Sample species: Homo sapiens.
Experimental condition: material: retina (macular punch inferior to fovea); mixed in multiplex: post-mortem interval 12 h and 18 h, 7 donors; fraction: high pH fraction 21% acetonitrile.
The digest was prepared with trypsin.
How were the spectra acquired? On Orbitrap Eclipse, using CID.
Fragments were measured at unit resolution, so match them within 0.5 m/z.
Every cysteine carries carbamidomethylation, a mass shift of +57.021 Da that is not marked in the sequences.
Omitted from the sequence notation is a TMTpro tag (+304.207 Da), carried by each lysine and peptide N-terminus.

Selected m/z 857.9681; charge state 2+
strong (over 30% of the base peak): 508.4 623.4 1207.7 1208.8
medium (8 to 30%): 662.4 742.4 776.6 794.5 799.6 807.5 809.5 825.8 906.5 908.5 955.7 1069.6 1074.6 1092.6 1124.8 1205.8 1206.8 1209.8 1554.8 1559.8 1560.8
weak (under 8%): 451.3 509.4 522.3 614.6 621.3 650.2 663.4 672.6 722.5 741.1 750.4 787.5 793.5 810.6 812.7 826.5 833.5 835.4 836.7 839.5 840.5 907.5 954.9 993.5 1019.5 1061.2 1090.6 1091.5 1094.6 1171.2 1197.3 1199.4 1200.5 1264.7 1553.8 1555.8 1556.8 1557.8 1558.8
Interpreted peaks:
y1	451.3
y2	508.4
y3	623.4
y4	722.5
y5	809.5
y6	908.5
y8	1094.6
b2	522.3
b3	621.3
b5	807.5
b6	906.5
b7	993.5
b8	1092.6
b9	1207.7
b10	1264.7
y7-H2O	1019.5
b8-H2O	1074.6
y2 13C	509.4
y5 13C	810.6
b6 13C	907.5
b9 13C	1208.8
Suggested sequence: GCVGEVSVN(deam)GK (high)
Modified residues: deamidation on N9
Elemental formula: C60[13C]14H125N15[15N]4O24S
Mass error: -0.0 ppm
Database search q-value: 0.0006
Source protein: Basement membrane-specific heparan sulfate proteoglycan core protein (HSPG2, P98160)
Position in protein: 4075-4085
Neutral mass: 1713.922 Da
Residues whose order the peaks leave open: G1-C2, G4-E5